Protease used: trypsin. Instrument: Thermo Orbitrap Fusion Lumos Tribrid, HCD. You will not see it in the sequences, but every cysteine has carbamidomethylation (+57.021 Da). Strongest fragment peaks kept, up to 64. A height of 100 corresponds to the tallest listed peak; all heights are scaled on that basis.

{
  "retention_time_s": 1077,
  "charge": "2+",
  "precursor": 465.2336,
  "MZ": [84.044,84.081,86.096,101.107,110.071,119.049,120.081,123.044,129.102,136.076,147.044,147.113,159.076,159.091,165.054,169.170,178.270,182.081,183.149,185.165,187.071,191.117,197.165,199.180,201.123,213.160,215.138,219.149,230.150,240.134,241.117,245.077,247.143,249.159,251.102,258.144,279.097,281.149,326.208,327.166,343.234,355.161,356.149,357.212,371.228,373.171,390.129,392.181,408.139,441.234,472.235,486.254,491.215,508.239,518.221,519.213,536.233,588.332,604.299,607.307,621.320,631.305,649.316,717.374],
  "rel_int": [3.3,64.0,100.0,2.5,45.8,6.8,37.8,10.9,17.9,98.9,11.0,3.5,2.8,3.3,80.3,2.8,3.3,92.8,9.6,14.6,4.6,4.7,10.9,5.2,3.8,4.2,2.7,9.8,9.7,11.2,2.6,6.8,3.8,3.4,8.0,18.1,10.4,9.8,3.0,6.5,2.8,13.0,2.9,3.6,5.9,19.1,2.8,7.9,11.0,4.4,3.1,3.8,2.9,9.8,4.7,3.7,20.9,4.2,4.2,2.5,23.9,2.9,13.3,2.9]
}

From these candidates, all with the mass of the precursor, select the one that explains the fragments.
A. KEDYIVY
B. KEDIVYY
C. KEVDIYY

Best fit: A
Number of matched b and y ions: 6 for A, 4 for B and 4 for C.

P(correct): 98%
Fragment ions: 84.044 -> immonium E-H2O, 84.081 -> immonium K-NH3, 86.096 -> immonium L/I, 101.107 -> a1, 136.076 -> immonium Y, 182.081 -> y1, 185.165 -> int(IV-CO), 213.160 -> int(IV), 230.150 -> a2, 240.134 -> b2-H2O, 241.117 -> b2-NH3, 245.077 -> int(ED), 251.102 -> int(DY-CO), 258.144 -> b2, 279.097 -> int(DY), 281.149 -> y2, 355.161 -> b3-H2O, 356.149 -> b3-NH3, 373.171 -> b3, 390.129 -> int(EDY-H2O), 392.181 -> int(DYI), 408.139 -> int(EDY), 508.239 -> a4, 518.221 -> b4-H2O, 519.213 -> b4-NH3, 536.233 -> b4, 621.320 -> a5, 631.305 -> b5-H2O, 649.316 -> b5